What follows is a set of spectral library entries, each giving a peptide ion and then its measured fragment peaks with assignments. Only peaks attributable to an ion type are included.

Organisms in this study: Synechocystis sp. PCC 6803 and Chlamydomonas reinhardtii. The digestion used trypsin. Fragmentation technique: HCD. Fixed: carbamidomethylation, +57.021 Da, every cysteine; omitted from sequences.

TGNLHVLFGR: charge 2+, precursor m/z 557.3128
120.081/8% "imm(F)"
159.076/10% "b2"
175.119/19% "y1"
232.140/16% "y2"
273.118/51% "b3"
364.714/40% "y6++"
379.207/17% "y3"
478.276/9% "y8++"
492.291/60% "y4"
495.266/16% "a5"
506.786/13% "y9++"
523.261/32% "b5"
548.305/10% "p-H2O++"
591.360/97% "y5"
728.417/100% "y6"
841.506/20% "y7"
Estimated probability: 99%

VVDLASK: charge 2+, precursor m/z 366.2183
129.102/19% "y1-H2O"
147.113/16% "y1"
171.149/100% "a2"
199.144/27% "b2"
201.123/28% "y4-NH3++"
229.118/14% "int(DL)"
234.145/65% "y2"
305.181/31% "y3"
418.266/13% "y4"
533.292/73% "y5"
632.359/39% "y6"
Estimated probability: 99%